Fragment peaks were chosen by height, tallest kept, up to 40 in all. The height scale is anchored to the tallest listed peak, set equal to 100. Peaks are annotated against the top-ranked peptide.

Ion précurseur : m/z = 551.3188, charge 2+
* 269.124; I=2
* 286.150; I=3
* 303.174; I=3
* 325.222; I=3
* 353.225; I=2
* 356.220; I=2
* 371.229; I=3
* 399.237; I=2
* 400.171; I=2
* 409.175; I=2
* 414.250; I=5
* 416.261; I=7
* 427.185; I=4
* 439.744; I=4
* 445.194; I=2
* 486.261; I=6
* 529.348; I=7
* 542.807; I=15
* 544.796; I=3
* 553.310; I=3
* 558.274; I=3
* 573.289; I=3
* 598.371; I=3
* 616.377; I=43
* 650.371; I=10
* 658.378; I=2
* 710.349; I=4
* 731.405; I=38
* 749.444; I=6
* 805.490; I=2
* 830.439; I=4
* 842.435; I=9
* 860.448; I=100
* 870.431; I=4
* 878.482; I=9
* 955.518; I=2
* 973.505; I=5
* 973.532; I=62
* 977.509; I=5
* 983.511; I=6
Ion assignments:
860.448	y7
973.532	y8
616.377	y5
731.405	y6
542.807	parent-NH3^2+
842.435	y7-H2O
416.261	y3
529.348	y4
486.261	b4
303.174	y2
286.150	y2-NH3
598.371	y5-H2O
371.229	b3
573.289	b5
955.518	y8-H2O
445.194	int(LEDS)
399.237	y3-NH3
Possible identities:
#1 KLEDSLLQR (confident)
PTMs: none
Molecular formula: C47H84N14O16
Precursor mass error: +3.7 ppm
Matched intensity: 77%
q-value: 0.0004
Measured neutral mass: 1100.623 Da
Residues the ladder does not order: Q8-R9

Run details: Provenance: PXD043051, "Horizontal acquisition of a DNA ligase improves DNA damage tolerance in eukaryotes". The biological source of the sample is Adineta vaga. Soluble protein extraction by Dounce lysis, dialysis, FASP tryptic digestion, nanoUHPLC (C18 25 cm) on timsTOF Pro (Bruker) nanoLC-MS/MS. Sample conditions: material: whole animal soluble protein extract. Cleavage enzyme: trypsin. What were the spectra measured on? timsTOF Pro.